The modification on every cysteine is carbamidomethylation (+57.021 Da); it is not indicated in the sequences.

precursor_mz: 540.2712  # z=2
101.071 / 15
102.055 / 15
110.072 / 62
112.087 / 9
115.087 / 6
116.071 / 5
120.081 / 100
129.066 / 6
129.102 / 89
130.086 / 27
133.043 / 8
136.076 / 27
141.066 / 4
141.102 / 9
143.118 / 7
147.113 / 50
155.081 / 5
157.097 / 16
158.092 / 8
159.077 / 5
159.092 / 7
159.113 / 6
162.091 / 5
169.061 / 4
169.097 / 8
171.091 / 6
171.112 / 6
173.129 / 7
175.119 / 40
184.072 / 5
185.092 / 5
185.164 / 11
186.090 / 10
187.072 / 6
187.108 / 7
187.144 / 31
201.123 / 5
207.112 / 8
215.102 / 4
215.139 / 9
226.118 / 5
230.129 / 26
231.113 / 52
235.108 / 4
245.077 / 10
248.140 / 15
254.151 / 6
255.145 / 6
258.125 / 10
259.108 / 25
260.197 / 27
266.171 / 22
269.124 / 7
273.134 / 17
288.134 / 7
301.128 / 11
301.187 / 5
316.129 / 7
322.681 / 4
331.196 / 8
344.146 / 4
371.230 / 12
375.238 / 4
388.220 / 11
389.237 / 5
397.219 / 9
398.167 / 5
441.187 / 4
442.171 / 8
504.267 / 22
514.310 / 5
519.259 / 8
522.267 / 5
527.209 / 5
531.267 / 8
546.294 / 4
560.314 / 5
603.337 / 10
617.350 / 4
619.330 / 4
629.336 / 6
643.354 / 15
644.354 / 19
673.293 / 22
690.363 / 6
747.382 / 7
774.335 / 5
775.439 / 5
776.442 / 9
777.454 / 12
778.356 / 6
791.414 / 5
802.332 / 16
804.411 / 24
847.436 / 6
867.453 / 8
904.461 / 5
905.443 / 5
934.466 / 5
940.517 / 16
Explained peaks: 101.07: a1; 102.06: imm(E); 120.08: imm(F); 129.10: y1-H2O; 130.09: y1-NH3; 147.11: y1; 248.14: a2; 258.13: b2-H2O; 259.11: b2-NH3; 260.20: y2; 316.13: b3-NH3; 344.15: int. VDE; 371.23: y3-H2O; 389.24: y3; 504.27: y4; 531.27: precursor-H2O(2+); 603.34: y5; 673.29: b7-H2O; 690.36: y6; 747.38: y7; 802.33: b8-H2O; 804.41: y8
Likeliest peptide: QFGGSVDEIK
Probability correct: 0.99
Not ruled out: nothing close
PTMs: none; Elemental formula: C47H74N12O17; Error: -1.5 ppm; Explained intensity: 40%; Source protein: Methyltransferase (NCU05301, Q7S8Z9)

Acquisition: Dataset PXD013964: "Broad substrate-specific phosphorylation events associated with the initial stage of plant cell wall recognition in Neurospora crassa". The specimen is from Neurospora crassa. Protease for the digest: trypsin. Data were collected on Q Exactive.